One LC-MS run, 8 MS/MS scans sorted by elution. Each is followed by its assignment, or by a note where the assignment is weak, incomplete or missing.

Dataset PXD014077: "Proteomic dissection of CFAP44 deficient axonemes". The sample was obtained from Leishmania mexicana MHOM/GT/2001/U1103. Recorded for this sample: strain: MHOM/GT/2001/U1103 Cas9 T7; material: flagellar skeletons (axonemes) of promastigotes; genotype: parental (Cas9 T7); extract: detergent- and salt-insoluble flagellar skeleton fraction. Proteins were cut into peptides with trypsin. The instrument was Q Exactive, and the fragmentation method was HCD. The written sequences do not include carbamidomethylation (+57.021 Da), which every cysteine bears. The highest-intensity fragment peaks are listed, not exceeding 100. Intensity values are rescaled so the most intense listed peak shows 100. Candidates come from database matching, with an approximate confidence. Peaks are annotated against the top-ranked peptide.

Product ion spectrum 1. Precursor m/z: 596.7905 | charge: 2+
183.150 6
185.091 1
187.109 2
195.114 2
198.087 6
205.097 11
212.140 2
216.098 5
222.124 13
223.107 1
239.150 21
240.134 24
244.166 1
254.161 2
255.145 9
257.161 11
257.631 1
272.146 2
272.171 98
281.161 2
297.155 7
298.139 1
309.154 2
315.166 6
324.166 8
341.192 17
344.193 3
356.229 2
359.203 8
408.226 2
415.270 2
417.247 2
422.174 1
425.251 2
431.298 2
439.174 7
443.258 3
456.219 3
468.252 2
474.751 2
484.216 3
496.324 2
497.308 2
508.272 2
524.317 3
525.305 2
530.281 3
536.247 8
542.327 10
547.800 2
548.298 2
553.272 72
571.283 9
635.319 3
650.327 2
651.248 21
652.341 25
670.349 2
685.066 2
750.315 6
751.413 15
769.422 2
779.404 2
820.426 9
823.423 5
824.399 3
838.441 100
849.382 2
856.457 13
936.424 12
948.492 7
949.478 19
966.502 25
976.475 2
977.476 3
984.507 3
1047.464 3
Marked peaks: y2 (272.171), y3 (439.174), y5 (651.248), y6 (750.315), y7 (849.382), y8 (936.424), b2 (257.161), b3 (344.193), b4 (443.258), b5 (542.327), y2-H2O (254.161), y2-NH3 (255.145), y3-H3PO4 (341.192), y4-H3PO4 (456.219), y5-H3PO4 (553.272), y6-H3PO4 (652.341), y7-H3PO4 (751.413), y8-H3PO4 (838.441), y9-H3PO4 (966.502), y9-NH3 (1047.464), b2-H2O (239.150), b2-NH3 (240.134), b4-H2O (425.251), b5-H2O (524.317), b5-NH3 (525.305), b8-H3PO4 (823.423), parent-H3PO4 2+ (547.800), int. SV (187.109), int. QS-H2O (198.087), int. QS (216.098), int. QSV-H2O (297.155), int. QSV (315.166), parent-H3PO4 2+ isotope (548.298)
Putative IDs:
1. KQSVVPDS(ph)PR - very high, 99%
Explained intensity: 75%
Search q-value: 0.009

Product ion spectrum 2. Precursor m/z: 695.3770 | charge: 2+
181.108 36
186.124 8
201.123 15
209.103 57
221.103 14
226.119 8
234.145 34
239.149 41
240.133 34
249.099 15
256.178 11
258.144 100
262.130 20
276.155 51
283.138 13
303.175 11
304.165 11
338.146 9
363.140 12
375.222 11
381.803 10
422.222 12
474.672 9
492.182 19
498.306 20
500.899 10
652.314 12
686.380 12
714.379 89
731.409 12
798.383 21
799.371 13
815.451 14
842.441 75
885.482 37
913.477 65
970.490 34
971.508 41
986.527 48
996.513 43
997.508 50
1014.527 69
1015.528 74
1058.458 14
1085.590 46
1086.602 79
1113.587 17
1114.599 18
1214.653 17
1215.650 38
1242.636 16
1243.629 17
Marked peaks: y2 (276.155), y3 (375.222), b2 (256.178), b4 (498.306), b6 (714.379), b7 (842.441), b8 (913.477), b9 (1014.527), b10 (1113.587), b11 (1242.636), y2-H2O (258.144), b2-NH3 (239.149), b9-H2O (996.513), b9-NH3 (997.508), a8 (885.482), a9 (986.527), int. TV (201.123), b9 isotope (1015.528), b10 isotope (1114.599), b11 isotope (1243.629)
Putative IDs:
1. VRIESEQATVEK via the M+1 peak - very high, 99%
Explained intensity: 56%
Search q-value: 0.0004

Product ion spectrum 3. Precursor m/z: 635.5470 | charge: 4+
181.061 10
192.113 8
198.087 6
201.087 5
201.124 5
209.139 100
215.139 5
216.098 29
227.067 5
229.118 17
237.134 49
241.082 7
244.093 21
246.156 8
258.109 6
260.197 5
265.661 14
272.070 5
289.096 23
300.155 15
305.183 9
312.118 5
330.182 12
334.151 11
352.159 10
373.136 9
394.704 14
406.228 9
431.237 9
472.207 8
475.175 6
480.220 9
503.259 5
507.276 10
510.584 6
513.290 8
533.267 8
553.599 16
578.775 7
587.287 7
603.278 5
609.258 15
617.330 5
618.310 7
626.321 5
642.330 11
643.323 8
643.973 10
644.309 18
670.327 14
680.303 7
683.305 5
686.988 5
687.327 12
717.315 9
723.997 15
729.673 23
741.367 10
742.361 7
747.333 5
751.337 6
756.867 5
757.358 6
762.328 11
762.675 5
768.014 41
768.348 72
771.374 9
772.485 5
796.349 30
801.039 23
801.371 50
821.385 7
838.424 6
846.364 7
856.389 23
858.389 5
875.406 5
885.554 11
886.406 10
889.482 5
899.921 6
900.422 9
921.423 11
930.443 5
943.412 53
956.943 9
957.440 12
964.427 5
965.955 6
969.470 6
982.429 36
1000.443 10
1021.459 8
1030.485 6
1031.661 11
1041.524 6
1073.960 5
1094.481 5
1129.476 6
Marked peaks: y4 2+ (265.661), y5 2+ (330.182), y6 2+ (394.704), y9 2+ (587.287), y11 2+ (687.327), y12 3+ (510.584), y13 3+ (553.599), y16 3+ (643.973), y17 3+ (686.988), y18 3+ (729.673), y19 3+ (768.014), y20 3+ (801.039), b2 (237.134), b3 (352.159), b4 (480.220), b5 (609.258), b6 (680.303), b7 (751.337), b12 2+ (683.305), b13 2+ (747.333), y4-NH3 (513.290), y5-NH3 (642.330), y6-NH3 (771.374), y7-NH3 (900.422), y9-NH3 2+ (578.775), y12-NH3 2+ (756.867), y13-NH3 2+ (821.385), y15-NH3 2+ (921.423), y16-NH3 2+ (956.943), y17-NH3 2+ (1021.459), b3-H2O (334.151), a2 (209.139), int. DQE (373.136), int. VDQE (472.207), y16 3+ isotope (644.309), y19 3+ isotope (768.348), y20 3+ isotope (801.371), y16-NH3 2+ isotope (957.440)
Putative IDs:
1. HVDQEAAEERAEQQEEEAQRR via the M+1 peak - very high, 99%
Explained intensity: 51%
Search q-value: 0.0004

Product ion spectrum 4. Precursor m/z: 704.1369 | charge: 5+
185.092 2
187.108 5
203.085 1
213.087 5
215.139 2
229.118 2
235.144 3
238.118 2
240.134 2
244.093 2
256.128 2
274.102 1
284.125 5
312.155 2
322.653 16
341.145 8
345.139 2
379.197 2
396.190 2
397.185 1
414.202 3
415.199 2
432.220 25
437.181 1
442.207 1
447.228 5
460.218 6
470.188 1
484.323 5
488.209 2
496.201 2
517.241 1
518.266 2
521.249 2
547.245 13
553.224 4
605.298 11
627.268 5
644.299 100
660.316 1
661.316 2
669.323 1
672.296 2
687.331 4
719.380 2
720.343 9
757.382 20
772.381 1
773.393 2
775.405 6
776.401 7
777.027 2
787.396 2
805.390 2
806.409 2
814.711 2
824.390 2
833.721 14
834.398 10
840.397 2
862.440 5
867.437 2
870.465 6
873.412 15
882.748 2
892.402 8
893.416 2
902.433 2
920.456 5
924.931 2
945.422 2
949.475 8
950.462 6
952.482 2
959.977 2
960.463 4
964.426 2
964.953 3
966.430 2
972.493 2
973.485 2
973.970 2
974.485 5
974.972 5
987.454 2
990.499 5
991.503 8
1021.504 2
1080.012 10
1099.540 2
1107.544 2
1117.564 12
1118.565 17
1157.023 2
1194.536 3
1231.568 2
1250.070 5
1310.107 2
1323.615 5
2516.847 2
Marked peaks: y3 (432.220), y4 (547.245), y5 (644.299), y5 2+ (322.653), y6 (757.382), y6 2+ (379.197), y7 (870.465), b2 (187.108), b7 (687.331), b9 (945.422), b18 2+ (973.970), b20 2+ (1080.012), b20 3+ (720.343), b23 3+ (814.711), b24 2+ (1250.070), b24 3+ (833.721), b25 2+ (1323.615), b25 3+ (882.748), b28 3+ (990.499), y3-H2O (414.202), y3-NH3 (415.199), y5-NH3 (627.268), b3-H2O (240.134), b7-H2O (669.323), b18-H2O 2+ (964.953), int. PD-CO (185.092), int. PD (213.087), int. EV (229.118), int. DQ (244.093), int. SAD (274.102), int. DPA (284.125), int. PDQ (341.145), int. SADA (345.139), int. SHPD (437.181), int. PDQE (470.188), int. PDPAD (496.201), int. PDPADG (553.224)
Putative IDs:
1. VSADAKDEEVRQVGTHSHPDPADGFILPDQER via the M+1 peak - high, 90%
Explained intensity: 56%
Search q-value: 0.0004

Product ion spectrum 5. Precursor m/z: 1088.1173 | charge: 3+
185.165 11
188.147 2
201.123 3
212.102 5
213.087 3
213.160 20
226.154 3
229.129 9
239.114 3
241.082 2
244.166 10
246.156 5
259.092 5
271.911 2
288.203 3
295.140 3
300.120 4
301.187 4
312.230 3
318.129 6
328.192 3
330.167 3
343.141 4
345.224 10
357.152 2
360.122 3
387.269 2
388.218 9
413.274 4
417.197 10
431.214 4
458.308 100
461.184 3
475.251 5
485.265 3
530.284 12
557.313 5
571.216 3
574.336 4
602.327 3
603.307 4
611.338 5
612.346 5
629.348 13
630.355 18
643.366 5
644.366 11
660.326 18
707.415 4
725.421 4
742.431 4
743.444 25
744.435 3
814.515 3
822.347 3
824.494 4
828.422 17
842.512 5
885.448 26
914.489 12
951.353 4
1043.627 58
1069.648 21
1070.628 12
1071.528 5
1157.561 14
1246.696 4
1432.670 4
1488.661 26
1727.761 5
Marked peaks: y2 (244.166), y3 (301.187), y4 (388.218), y5 (475.251), y7 (603.307), y8 (660.326), y10 (828.422), y11 (885.448), y15 (1157.561), y18 (1432.670), y2-H2O (226.154)
Putative IDs:
1. MYQSM(ox)GGGAGGMPGGMPDMSGMSGGAGPAGGASSGPK via the M+1 peak - very low, 20%
2. MYQSMGGGAGGMPGGM(ox)PDMSGMSGGAGPAGGASSGPK via the M+1 peak - very low, 20%
3. MYQSMGGGAGGM(ox)PGGMPDMSGMSGGAGPAGGASSGPK via the M+1 peak - very low, 20%
4. MYQSMGGGAGGMPGGMPDM(ox)SGMSGGAGPAGGASSGPK via the M+1 peak - very low, 15%
5. anything else - very low, 25%

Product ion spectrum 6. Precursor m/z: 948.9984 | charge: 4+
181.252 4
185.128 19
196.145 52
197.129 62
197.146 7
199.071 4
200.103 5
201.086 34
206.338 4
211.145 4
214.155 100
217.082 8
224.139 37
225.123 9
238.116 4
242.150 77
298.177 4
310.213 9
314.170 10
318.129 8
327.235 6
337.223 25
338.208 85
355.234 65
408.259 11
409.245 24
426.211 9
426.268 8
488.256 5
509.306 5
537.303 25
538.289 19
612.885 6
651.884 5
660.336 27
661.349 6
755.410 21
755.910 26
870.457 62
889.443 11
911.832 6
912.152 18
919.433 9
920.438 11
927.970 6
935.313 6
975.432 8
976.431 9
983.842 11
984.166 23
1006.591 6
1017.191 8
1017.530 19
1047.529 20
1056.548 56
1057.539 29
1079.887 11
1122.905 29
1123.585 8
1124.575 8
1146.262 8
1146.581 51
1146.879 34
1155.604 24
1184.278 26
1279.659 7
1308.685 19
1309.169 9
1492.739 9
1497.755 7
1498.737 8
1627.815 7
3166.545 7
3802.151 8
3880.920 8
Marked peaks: y4 (488.256), y6 (660.336), y10 (1056.548), y11 (1155.604), y14 2+ (755.410), y16 2+ (870.457), y17 2+ (927.970), y20 2+ (1047.529), y26 3+ (911.832), y28 3+ (983.842), y33 3+ (1146.262), b2 (242.150), b3 (355.234), b4 (426.268), b2-H2O (224.139), b2-NH3 (225.123), b3-H2O (337.223), b3-NH3 (338.208), b4-H2O (408.259), b4-NH3 (409.245), b5-H2O (537.303), b5-NH3 (538.289), b20-H2O 2+ (1017.530), a2 (214.155), a3 (327.235), int. LA (185.128), int. PV (197.129), int. ES-H2O (199.071), int. AQ (200.103), int. AE (201.086), int. PL (211.145), int. ES (217.082), int. TPV (298.177), int. VPL (310.213), int. LAE (314.170), int. EST (318.129), y14 2+ isotope (755.910)
Putative IDs:
1. QLLAESTVSETPVVSRPAADTEPTRVPLGEATAQNR via the M+2 peak - high, 90%
Explained intensity: 66%
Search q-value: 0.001

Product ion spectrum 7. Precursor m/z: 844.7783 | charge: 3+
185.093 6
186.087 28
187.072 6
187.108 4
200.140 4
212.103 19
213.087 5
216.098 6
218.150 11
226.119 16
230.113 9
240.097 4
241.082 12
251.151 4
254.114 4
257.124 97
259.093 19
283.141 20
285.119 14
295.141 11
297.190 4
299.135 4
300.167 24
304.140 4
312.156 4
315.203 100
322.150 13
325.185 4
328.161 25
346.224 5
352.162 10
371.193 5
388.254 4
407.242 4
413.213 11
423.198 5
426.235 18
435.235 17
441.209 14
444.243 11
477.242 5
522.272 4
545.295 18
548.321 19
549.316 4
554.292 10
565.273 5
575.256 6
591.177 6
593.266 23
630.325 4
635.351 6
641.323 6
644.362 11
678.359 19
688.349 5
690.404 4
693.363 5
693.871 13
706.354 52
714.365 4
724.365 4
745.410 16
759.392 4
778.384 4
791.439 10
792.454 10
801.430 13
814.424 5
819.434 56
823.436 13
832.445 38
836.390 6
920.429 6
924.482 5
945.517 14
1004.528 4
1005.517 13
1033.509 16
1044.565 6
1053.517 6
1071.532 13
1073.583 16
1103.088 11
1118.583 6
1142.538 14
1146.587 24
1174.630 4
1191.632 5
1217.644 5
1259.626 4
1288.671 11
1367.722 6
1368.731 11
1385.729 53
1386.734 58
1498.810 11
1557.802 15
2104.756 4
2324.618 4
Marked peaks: y2 (218.150), y3 (315.203), y4 (444.243), y5 (545.295), y6 (644.362), y7 (745.410), y8 (832.445), y9 (945.517), y11 (1073.583), y12 (1174.630), y14 (1288.671), y15 (1385.729), y15 2+ (693.363), y16 (1498.810), b3 (257.124), b4 (328.161), b10 (920.429), b11 (1033.509), b12 (1146.587), y2-H2O (200.140), y3-H2O (297.190), y4-H2O (426.235), y8-H2O (814.424), y15-H2O (1367.722), b3-NH3 (240.097), a4 (300.167), a11 (1005.517), int. PGG (212.103), int. GGT (216.098), int. TGA (230.113), int. NAP (283.141), int. PSH-H2O (304.140), int. PSH (322.150), int. LPGG (325.185), int. PSHL (435.235), int. PGGTGA (441.209), int. PSHLL (548.321), int. PSSPSH (593.266), y15-H2O isotope (1368.731), y15 isotope (1386.734)
Putative IDs:
1. AANAPSSPSHLLPGGTGALSTVTEPAK via the M+1 peak - very high, 99%
Explained intensity: 58%
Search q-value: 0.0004

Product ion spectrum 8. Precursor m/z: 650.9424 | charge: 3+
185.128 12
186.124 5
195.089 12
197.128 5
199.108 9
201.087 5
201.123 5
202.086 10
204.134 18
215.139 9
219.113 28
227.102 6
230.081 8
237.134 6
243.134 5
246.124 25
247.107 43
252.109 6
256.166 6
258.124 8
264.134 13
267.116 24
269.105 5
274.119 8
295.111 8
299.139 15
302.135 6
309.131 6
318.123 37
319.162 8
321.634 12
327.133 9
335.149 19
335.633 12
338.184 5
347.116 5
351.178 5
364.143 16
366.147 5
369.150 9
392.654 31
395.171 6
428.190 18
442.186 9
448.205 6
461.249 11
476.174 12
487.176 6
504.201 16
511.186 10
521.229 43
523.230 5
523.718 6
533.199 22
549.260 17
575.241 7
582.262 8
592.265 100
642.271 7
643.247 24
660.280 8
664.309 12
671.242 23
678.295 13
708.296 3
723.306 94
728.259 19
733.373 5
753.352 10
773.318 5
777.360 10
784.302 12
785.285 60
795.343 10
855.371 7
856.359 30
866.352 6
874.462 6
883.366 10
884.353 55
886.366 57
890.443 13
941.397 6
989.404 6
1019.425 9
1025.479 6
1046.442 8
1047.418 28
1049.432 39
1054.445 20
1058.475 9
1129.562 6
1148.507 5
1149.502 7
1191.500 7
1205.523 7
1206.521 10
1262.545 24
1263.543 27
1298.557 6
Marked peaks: y2 (335.149), y3 (521.229), y4 (592.265), y5 (723.306), y6 (886.366), y7 (1049.432), y8 (1148.507), y9 (1205.523), y10 (1262.545), y2-NH3 (318.123), y3-NH3 (504.201), y4-NH3 (575.241), b2-H2O (274.119), b4-H2O (476.174), b5-H2O (533.199), b6-NH3 (671.242), b6-H2O 2+ (335.633), b7-NH3 (728.259), b7-H2O 2+ (364.143), b8-H2O (784.302), b8-NH3 (785.285), b8-H2O 2+ (392.654), b9-H2O (883.366), b9-NH3 (884.353), b9-H2O 2+ (442.186), b10-NH3 (1047.418), b10-H2O 2+ (523.718), a2 (264.134), int. GH (195.089), int. GHG (252.109), int. AW (258.124), int. YM-CO (267.116), int. YM (295.111), int. YY-CO (299.139), int. GHGG (309.131), int. YY (327.133), int. WC (347.116), int. HGGV (351.178), int. YMA (366.147), y8 isotope (1149.502), y9 isotope (1206.521), y10 isotope (1263.543)
Putative IDs:
1. QYSDGHGGVYYMAWCR via the M+1 peak - very high, 99%
Explained intensity: 61%
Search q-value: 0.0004